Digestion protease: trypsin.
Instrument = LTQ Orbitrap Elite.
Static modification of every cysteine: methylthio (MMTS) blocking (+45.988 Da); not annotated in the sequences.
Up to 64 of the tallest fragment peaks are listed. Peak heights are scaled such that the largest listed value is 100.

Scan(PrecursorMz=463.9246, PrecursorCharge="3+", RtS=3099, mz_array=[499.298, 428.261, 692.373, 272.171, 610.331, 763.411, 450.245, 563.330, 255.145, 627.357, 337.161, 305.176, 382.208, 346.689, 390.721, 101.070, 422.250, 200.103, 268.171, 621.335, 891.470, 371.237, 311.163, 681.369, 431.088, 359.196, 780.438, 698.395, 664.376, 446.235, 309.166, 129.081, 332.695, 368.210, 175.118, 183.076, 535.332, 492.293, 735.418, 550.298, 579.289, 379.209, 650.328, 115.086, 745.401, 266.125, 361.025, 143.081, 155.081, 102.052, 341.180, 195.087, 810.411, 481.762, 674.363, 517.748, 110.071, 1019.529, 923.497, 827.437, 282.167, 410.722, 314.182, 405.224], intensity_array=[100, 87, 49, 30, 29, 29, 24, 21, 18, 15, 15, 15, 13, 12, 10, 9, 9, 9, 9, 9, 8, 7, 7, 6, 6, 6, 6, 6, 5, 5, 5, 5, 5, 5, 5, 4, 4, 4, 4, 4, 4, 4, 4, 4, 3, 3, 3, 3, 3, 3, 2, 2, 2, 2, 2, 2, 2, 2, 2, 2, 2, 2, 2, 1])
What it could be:
- AAGHILEAQAGVPR	very strong
Calculated monoisotopic mass: 1388.7524 Da
Error: -0.3 ppm
Explained intensity: 83%
Bond coverage: 12 of 13
Observed mass: 1388.752 Da
Order not shown by the fragments: none
Ion assignments: y1 +R at 175.118, y2 +P at 272.171, y3 +V at 371.237, y4 +G at 428.261, y5 +A at 499.298, y6 +Q at 627.357, y6(2+) at 314.182, y7 +A at 698.395, y8 +E at 827.437, b2 +AA at 143.081, b3 +G at 200.103, b4 +H at 337.161, b5 +I at 450.245, b6 +L at 563.330, b6(2+) at 282.167, b7 +E at 692.373, b7(2+) at 346.689, b8 +A at 763.411, b8(2+) at 382.208, b9 +Q at 891.470, b9(2+) at 446.235, b10(2+) +A at 481.762, b11 +G at 1019.529, y2-NH3 at 255.145, y6-NH3 at 610.331, y7-NH3 at 681.369, y8-NH3 at 810.411, y9-NH3 at 923.497, b7-H2O at 674.363, b8-H2O at 745.401, a2 at 115.086, a4 at 309.166, a5 at 422.250, a6 at 535.332, a7 at 664.376, a8 at 735.418, int GH at 195.087, int AGH at 266.125, int AGHI at 379.209, imm Q at 101.070, imm H at 110.071